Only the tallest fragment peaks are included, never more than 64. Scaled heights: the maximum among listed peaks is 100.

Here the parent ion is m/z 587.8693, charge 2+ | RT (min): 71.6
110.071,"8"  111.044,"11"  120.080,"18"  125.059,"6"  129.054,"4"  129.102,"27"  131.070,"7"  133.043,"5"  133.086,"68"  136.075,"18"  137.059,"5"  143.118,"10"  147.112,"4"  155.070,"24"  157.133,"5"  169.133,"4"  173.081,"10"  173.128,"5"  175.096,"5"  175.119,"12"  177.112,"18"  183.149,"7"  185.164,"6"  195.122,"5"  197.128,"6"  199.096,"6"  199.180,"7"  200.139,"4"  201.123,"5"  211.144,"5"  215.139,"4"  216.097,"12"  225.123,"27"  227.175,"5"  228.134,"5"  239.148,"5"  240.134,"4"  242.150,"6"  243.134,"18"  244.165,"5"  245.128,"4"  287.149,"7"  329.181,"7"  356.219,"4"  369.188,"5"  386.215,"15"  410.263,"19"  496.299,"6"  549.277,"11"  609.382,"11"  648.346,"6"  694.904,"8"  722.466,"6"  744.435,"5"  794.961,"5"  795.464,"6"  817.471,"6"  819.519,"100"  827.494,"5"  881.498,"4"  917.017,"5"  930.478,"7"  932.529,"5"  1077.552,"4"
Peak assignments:
| m/z | ion |
|---|---|
| 110.071 | imm(H) |
| 175.119 | y1 |
| 215.139 | a2 |
| 225.123 | b2-H2O |
| 243.134 | b2 |
| 356.219 | b3 |
| 410.263 | y7++ |
| 496.299 | y4 |
| 609.382 | y5 |
| 722.466 | y6 |
| 819.519 | y7 |
Matches:
#1 (ac)-SIIPLLHLAR 0.99
Elemental formula: C55H95N15O13; Explained intensity: 32%; Backbone bonds with an ion: 6 of 9; Protein: Heat shock protein 27 (Hsp27, P02518); Organism: Drosophila melanogaster; Neutral mass: 1173.724 Da; Order not shown by the fragments: S1-I2, H7-A9

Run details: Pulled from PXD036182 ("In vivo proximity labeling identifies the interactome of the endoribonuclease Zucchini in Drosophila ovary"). Sample species: Drosophila melanogaster. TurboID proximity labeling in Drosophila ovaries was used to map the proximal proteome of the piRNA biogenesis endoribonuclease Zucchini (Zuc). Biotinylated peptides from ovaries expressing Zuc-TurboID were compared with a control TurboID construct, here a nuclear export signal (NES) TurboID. The sample: material: ovary; genotype: transgenic Zucchini-TurboID; treatment: bait: Zucchini-TurboID; extract: streptavidin-enriched biotinylated peptides. For digestion, trypsin was used. These are HCD spectra acquired on Orbitrap Eclipse.